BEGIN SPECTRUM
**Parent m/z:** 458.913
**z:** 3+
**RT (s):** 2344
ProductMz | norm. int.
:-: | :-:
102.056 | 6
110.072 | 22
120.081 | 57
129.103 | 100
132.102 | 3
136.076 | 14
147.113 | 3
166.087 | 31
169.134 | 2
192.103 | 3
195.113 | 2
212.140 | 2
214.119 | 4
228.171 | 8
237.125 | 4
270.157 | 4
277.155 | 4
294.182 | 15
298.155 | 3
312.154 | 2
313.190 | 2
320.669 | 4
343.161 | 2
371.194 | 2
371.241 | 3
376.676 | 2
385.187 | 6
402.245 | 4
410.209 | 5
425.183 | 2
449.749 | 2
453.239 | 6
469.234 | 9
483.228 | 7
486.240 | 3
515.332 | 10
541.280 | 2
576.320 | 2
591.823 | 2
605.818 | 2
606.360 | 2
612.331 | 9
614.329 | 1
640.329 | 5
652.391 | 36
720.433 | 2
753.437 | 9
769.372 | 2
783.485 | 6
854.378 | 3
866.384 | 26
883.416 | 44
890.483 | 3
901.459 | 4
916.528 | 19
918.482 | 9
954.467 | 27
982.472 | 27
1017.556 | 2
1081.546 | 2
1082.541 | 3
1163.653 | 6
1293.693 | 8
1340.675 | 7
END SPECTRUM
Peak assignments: [(120.08, "imm. F"), (883.42, "b7"), (166.09, "y1"), (982.47, "b8"), (866.38, "b7-NH3"), (110.07, "imm. H"), (294.18, "y2"), (918.48, "b8-CH4SO"), (612.33, "a5"), (228.17, "internal-VK"), (483.23, "b8-NH3²⁺"), (385.19, "b6²⁺"), (453.24, "p-NH3³⁺"), (102.06, "imm. E"), (640.33, "b5"), (214.12, "internal-NV"), (277.16, "y2-NH3"), (320.67, "b5²⁺"), (486.24, "b4-NH3"), (376.68, "b6-NH3²⁺"), (541.28, "b9²⁺"), (312.15, "b5-NH3²⁺"), (1017.56, "b9-CH4SO"), (606.36, "y5"), (1081.55, "b9"), (195.11, "b3²⁺"), (313.19, "internal-NVV"), (212.14, "b2-CH4SO"), (769.37, "b6"), (343.16, "internal-ENV")]
Top candidate: KM[+15.9949]LNHENVVKF
Reliability: very strong
Formula: C61H99N17O17S
Calculated monoisotopic mass: 1373.7126 Da
Bonds covered: 7 of 10
Taxon: Homo sapiens
Precursor neutral mass: 1373.717 Da
Order not fixed by the main ion series: K1-L3, N4-H5

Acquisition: Taxon: Homo sapiens. Sample conditions: extract: MHC class I immunoprecipitated peptides. Measurement was carried out with no protease digestion. Run on orbitrap.